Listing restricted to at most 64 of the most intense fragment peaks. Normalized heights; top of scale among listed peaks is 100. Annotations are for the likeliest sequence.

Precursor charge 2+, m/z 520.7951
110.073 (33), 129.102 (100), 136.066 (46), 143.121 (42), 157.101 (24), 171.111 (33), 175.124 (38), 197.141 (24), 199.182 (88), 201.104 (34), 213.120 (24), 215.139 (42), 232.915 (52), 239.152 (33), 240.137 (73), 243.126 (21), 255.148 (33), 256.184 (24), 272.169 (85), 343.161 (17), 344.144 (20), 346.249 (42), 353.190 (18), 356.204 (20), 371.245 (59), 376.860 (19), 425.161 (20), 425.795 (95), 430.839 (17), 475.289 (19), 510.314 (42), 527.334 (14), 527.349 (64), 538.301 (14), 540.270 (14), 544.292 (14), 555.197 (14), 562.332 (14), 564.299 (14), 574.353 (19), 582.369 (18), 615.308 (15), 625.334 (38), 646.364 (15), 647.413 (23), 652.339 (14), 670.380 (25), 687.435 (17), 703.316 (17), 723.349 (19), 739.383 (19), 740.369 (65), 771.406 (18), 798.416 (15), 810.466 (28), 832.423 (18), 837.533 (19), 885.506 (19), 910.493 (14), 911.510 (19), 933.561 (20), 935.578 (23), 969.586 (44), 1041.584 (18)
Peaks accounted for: y2+ +PR at 272.169, y4+ +VR at 527.349, b2+ +LG at 171.111, y2-NH3+ at 255.148, y4-NH3+ at 510.314, y5-NH3+ at 625.334, y6-H2O+ at 739.383, y6-NH3+ at 740.369, a2+ at 143.121, internal IDD at 344.144
Peptide: LGIDDVRPR
Reliability: probable
Alternative assignments: nothing close
Modified residues: none
Chemical formula: C44H77N15O14
Calculated mass: 1039.5774 Da
Explained intensity: 23%
Backbone bonds with an ion: 3 of 8
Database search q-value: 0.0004
Source protein: Alpha-1,4-glucan:maltose-1-phosphate maltosyltransferase (glgE, Q8NR39)
Protein's organism: Corynebacterium glutamicum
Neutral mass: 1039.576 Da
Order taken from the database: L1-G2, I3-D5, V6-R7, P8-R9

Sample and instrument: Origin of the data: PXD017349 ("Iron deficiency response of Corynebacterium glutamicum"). The sample analysed here came from Corynebacterium glutamicum ATCC 13032. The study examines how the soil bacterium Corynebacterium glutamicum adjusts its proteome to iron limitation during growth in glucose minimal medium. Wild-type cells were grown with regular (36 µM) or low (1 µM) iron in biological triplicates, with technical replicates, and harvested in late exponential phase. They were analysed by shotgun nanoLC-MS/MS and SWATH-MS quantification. The sample: strain: ATCC 13032; genotype: wild type; material: cells; medium: glucose minimal medium; time: late exponential phase; treatment: regular iron; dose: 36 µM iron. Peptides were produced with trypsin as the protease. The instrument in this experiment was TripleTOF 6600.